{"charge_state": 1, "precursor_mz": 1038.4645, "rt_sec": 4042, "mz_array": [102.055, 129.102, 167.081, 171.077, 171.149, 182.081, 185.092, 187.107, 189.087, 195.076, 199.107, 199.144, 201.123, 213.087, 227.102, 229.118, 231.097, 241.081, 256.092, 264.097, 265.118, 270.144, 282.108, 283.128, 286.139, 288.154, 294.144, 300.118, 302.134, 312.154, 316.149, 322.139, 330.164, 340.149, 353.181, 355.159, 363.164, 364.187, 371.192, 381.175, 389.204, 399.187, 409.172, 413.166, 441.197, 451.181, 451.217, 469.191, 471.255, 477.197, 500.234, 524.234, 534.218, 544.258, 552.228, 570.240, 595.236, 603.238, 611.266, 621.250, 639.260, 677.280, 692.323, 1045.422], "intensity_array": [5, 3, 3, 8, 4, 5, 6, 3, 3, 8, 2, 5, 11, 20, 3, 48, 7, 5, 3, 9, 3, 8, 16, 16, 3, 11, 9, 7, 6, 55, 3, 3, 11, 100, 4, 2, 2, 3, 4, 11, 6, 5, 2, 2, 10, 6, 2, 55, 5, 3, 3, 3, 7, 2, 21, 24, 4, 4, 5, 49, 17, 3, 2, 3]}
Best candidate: [-17.0265]-QEVETSVTY
Probability: 0.99
Modifications: cyclisation to pyroglutamate on the N-terminus
Elemental formula: C45H67N9O19
Precursor error: +1.8 ppm
Share of listed intensity explained: 68%
Cleavages seen: 6 of 8
Taxon: Homo sapiens
Ions assigned:
  102.06 immonium E
  171.08 int. TS-H2O
  182.08 y1
  187.11 int. SV
  189.09 int. TS
  201.12 int. VT
  213.09 a2
  229.12 int. EV
  231.10 int. ET
  241.08 b2
  265.12 y2-H2O
  270.14 int. TSV-H2O
  283.13 y2
  288.15 int. TSV
  312.15 a3
  330.16 int. VET
  340.15 b3
  364.19 y3-H2O
  389.20 int. TSVT
  441.20 a4
  451.18 b4-H2O
  451.22 y4-H2O
  469.19 b4
  552.23 b5-H2O
  570.24 b5
  639.26 b6-H2O

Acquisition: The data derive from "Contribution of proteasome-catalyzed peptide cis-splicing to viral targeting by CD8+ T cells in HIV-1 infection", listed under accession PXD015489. The biological material was derived from Homo sapiens. The study asks whether proteasome-catalyzed peptide cis-splicing generates HLA class I-bound HIV-1 epitopes on infected cells. HLA-I peptides were immunoprecipitated from HIV-1-infected and uninfected human cell lines (C8166 T cells and CD4.221 single HLA allele transfectants) and sequenced de novo by LC-MS/MS to find spliced viral peptides. Protease treatment was omitted before the peptides were measured. The instrument was Orbitrap Fusion Lumos.